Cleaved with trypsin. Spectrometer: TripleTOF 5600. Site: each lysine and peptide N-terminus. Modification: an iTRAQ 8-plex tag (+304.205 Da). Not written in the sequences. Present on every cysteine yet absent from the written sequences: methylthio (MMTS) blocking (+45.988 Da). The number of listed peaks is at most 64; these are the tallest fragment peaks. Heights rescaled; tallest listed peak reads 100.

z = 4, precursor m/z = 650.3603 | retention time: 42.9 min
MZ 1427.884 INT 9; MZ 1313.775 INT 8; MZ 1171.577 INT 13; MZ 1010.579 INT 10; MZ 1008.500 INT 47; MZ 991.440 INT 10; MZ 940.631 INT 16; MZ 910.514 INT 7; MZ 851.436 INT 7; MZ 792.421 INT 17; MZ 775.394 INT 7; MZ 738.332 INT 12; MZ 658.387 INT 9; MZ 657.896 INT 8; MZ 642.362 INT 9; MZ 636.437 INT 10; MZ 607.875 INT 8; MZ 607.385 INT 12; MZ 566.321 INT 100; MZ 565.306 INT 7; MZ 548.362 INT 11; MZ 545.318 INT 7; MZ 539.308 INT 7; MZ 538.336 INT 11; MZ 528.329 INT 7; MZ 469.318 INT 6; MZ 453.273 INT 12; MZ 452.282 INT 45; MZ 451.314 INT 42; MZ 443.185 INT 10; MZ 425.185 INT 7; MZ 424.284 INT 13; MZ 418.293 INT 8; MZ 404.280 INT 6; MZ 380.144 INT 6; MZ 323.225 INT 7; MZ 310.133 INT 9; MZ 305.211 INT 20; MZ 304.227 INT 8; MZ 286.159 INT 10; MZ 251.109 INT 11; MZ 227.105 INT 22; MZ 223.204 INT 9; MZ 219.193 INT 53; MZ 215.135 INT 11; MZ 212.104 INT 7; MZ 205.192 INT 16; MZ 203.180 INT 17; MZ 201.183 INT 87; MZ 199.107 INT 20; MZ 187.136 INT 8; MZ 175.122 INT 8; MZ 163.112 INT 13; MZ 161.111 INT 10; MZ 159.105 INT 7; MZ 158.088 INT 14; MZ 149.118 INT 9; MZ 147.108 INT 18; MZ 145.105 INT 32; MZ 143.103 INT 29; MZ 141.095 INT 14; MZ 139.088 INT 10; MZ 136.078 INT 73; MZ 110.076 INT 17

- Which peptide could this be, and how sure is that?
  FNPETDYLTGTDGKK
Match confidence: near certain

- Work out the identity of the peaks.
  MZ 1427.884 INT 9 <y8>; MZ 1313.775 INT 8 <unknown>; MZ 1171.577 INT 13 <b7>; MZ 1010.579 INT 10 <unknown>; MZ 1008.500 INT 47 <b6>; MZ 991.440 INT 10 <unknown>; MZ 940.631 INT 16 <y3>; MZ 910.514 INT 7 <unknown>; MZ 851.436 INT 7 <unknown>; MZ 792.421 INT 17 <b4>; MZ 775.394 INT 7 <b4-NH3>; MZ 738.332 INT 12 <unknown>; MZ 658.387 INT 9 <unknown>; MZ 657.896 INT 8 <y7 2+>; MZ 642.362 INT 9 <unknown>; MZ 636.437 INT 10 <unknown>; MZ 607.875 INT 8 <unknown>; MZ 607.385 INT 12 <unknown>; MZ 566.321 INT 100 <b2>; MZ 565.306 INT 7 <unknown>; MZ 548.362 INT 11 <unknown>; MZ 545.318 INT 7 <unknown>; MZ 539.308 INT 7 <unknown>; MZ 538.336 INT 11 <a2>; MZ 528.329 INT 7 <y4 2+>; MZ 469.318 INT 6 <unknown>; MZ 453.273 INT 12 <unknown>; MZ 452.282 INT 45 <b1>; MZ 451.314 INT 42 <y1>; MZ 443.185 INT 10 <unknown>; MZ 425.185 INT 7 <unknown>; MZ 424.284 INT 13 <a1>; MZ 418.293 INT 8 <unknown>; MZ 404.280 INT 6 <unknown>; MZ 380.144 INT 6 <internal-TDY>; MZ 323.225 INT 7 <unknown>; MZ 310.133 INT 9 <unknown>; MZ 305.211 INT 20 <intact tag>; MZ 304.227 INT 8 <unknown>; MZ 286.159 INT 10 <unknown>; MZ 251.109 INT 11 <unknown>; MZ 227.105 INT 22 <unknown>; MZ 223.204 INT 9 <unknown>; MZ 219.193 INT 53 <unknown>; MZ 215.135 INT 11 <unknown>; MZ 212.104 INT 7 <unknown>; MZ 205.192 INT 16 <unknown>; MZ 203.180 INT 17 <unknown>; MZ 201.183 INT 87 <unknown>; MZ 199.107 INT 20 <unknown>; MZ 187.136 INT 8 <unknown>; MZ 175.122 INT 8 <unknown>; MZ 163.112 INT 13 <unknown>; MZ 161.111 INT 10 <unknown>; MZ 159.105 INT 7 <unknown>; MZ 158.088 INT 14 <unknown>; MZ 149.118 INT 9 <unknown>; MZ 147.108 INT 18 <unknown>; MZ 145.105 INT 32 <unknown>; MZ 143.103 INT 29 <unknown>; MZ 141.095 INT 14 <unknown>; MZ 139.088 INT 10 <unknown>; MZ 136.078 INT 73 <Y immonium>; MZ 110.076 INT 17 <unknown>

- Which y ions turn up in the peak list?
  y1, y3, y4, y7 and y8.